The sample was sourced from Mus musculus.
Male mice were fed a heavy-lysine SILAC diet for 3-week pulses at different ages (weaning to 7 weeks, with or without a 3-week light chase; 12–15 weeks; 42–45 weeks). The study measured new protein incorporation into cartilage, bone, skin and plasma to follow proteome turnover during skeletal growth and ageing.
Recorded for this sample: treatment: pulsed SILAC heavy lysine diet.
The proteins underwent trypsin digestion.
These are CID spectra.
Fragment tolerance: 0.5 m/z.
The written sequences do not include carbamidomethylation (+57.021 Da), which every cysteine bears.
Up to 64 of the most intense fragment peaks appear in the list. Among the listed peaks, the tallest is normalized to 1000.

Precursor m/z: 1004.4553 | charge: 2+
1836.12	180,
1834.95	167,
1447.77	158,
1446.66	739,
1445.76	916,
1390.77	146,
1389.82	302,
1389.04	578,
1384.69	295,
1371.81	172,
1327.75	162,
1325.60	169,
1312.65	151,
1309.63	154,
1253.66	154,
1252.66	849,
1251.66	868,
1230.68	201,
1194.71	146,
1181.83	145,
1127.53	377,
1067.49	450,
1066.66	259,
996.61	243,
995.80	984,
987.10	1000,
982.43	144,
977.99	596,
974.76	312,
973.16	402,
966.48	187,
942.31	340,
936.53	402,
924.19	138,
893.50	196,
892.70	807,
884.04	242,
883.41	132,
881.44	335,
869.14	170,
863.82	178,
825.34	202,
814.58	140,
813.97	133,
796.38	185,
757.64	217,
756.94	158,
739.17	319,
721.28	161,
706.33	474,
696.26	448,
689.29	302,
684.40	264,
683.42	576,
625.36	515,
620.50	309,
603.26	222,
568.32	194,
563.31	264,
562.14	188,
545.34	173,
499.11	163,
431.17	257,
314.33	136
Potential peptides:
#1 HSGSGHGHGQGQGQAGHQQR (confidence 0.99)
Modified residues: none
Molecular formula: C78H118N36O28
Theoretical neutral mass: 2006.8916 Da
Bond coverage: 11 of 19
Protein: Filaggrin-2 (Flg2, Q2VIS4)
Measured neutral mass: 2006.896 Da
Fragment ions:
1836.12	180 <unknown>,
1834.95	167 <unknown>,
1447.77	158 <unknown>,
1446.66	739 <y14 isotope>,
1445.76	916 <y14>,
1390.77	146 <unknown>,
1389.82	302 <unknown>,
1389.04	578 <y13>,
1384.69	295 <unknown>,
1371.81	172 <unknown>,
1327.75	162 <unknown>,
1325.60	169 <unknown>,
1312.65	151 <b14>,
1309.63	154 <unknown>,
1253.66	154 <unknown>,
1252.66	849 <y12 isotope>,
1251.66	868 <y12>,
1230.68	201 <unknown>,
1194.71	146 <y11>,
1181.83	145 <unknown>,
1127.53	377 <b12>,
1067.49	450 <unknown>,
1066.66	259 <y10>,
996.61	243 <unknown>,
995.80	984 <precursor-H2O^2>,
987.10	1000 <unknown>,
982.43	144 <b11-NH3>,
977.99	596 <unknown>,
974.76	312 <unknown>,
973.16	402 <unknown>,
966.48	187 <unknown>,
942.31	340 <b10>,
936.53	402 <unknown>,
924.19	138 <unknown>,
893.50	196 <unknown>,
892.70	807 <y18^2>,
884.04	242 <unknown>,
883.41	132 <unknown>,
881.44	335 <y8>,
869.14	170 <unknown>,
863.82	178 <unknown>,
825.34	202 <unknown>,
814.58	140 <b9>,
813.97	133 <unknown>,
796.38	185 <b9-H2O>,
757.64	217 <unknown>,
756.94	158 <unknown>,
739.17	319 <unknown>,
721.28	161 <unknown>,
706.33	474 <unknown>,
696.26	448 <y6>,
689.29	302 <unknown>,
684.40	264 <unknown>,
683.42	576 <unknown>,
625.36	515 <y5>,
620.50	309 <b7>,
603.26	222 <unknown>,
568.32	194 <y4>,
563.31	264 <b6>,
562.14	188 <unknown>,
545.34	173 <b6-H2O>,
499.11	163 <unknown>,
431.17	257 <y3>,
314.33	136 <unknown>